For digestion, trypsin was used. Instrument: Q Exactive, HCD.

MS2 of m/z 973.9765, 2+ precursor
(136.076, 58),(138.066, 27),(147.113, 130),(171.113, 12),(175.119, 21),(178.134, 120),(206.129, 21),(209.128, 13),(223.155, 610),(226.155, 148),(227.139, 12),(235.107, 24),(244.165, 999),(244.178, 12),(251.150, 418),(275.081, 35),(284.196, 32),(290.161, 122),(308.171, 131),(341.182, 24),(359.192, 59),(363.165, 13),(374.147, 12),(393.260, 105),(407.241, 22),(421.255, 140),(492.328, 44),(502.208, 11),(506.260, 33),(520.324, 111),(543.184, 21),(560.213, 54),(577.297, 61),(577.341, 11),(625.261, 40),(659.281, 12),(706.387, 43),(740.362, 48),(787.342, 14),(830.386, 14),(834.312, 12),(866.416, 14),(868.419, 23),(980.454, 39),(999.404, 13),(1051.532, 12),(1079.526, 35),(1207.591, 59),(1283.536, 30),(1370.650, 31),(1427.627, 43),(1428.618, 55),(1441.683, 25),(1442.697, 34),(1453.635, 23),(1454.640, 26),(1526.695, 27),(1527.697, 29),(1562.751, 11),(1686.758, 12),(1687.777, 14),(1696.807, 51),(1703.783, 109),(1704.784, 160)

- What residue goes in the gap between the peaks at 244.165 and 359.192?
  That is a gap of 115.027, so it matches aspartate (D) (residue mass 115.027).

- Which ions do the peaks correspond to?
  * 244.165 = y2+
* 223.155 = a2+
* 251.150 = b2+
* 1704.784 = b15+ iso1
* 226.155 = y2-H2O+
* 421.255 = b4+
* 308.171 = b3+
* 147.113 = y1+
* 290.161 = b3-H2O+
* 520.324 = b5+
* 1703.783 = b15+
* 393.260 = a4+
* 577.297 = y5+
* 1207.591 = b11+
* 359.192 = y3+
* 136.076 = imm(Y)
* 1428.618 = y12+ iso1
* 1696.807 = y15+
* 740.362 = y6+
* 492.328 = a5+
* 1427.627 = y12+
* 706.387 = b7+
* 980.454 = b9+
* 275.081 = int C[Carbamidomethyl]N
* 1079.526 = b10+
* 1442.697 = b13+ iso1
* 506.260 = y4+
* 284.196 = int IGI
* 1370.650 = b12+
* 1527.697 = y13+ iso1
* 1526.695 = y13+
* 1441.683 = b13+
* 341.182 = y3-H2O+
* 235.107 = int YA
* 868.419 = y7+
* 866.416 = b8+
* 363.165 = int QYA
* 227.139 = y2-NH3+
* 171.113 = int IG
* 1686.758 = b15-NH3+
* 374.147 = int C[Carbamidomethyl]NV
* 1051.532 = a10+
* 577.341 = b6+
* 502.208 = int C[Carbamidomethyl]NVQ

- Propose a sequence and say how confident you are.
  HIGIVGEC[Carbamidomethyl]NVQYAFDPK (0.99)